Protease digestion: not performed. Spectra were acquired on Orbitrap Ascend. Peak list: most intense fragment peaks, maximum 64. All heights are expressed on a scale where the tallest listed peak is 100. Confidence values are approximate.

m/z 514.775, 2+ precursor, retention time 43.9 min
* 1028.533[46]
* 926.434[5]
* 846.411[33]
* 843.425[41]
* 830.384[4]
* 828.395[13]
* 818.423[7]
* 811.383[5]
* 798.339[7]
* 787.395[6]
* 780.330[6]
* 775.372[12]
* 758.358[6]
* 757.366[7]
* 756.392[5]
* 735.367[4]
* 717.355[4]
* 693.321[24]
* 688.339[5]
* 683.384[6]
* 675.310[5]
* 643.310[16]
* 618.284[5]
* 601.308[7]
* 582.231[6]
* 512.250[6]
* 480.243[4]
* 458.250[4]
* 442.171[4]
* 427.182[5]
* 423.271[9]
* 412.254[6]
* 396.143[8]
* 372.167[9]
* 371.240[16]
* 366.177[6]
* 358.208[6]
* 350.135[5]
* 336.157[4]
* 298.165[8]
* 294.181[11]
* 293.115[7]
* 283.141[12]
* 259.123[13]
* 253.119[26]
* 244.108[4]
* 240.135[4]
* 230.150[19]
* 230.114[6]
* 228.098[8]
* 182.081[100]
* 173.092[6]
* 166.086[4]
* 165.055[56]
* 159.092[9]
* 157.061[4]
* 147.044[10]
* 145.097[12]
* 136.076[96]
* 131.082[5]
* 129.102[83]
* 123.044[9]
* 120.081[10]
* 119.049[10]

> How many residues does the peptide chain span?
It has 9 residues.

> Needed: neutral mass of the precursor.
Subtract 1.00728 from the m/z and multiply the result by 2: 1027.535 Da.

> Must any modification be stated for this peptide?
None.

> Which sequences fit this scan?
GKSIYGEKF, very strong, 99%

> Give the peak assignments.
120.08 -> immonium F; 136.08 -> immonium Y; 166.09 -> y1+; 294.18 -> y2+; 350.14 -> int. YGE; 480.24 -> y4+; 643.31 -> y5+; 717.36 -> b7-H2O+; 735.37 -> b7+; 756.39 -> y6+; 843.43 -> y7+
Probable second peptide in the scan: TKQGWSSAY, charge 2, m/z 514.25; its peaks: 182.08 -> y1+; 230.15 -> b2+; 253.12 -> y2+; 358.21 -> b3+; 427.18 -> y4+; 601.31 -> b5+; 688.34 -> b6+; 775.37 -> b7+; 798.34 -> y7+; 846.41 -> b8+; 926.43 -> y8+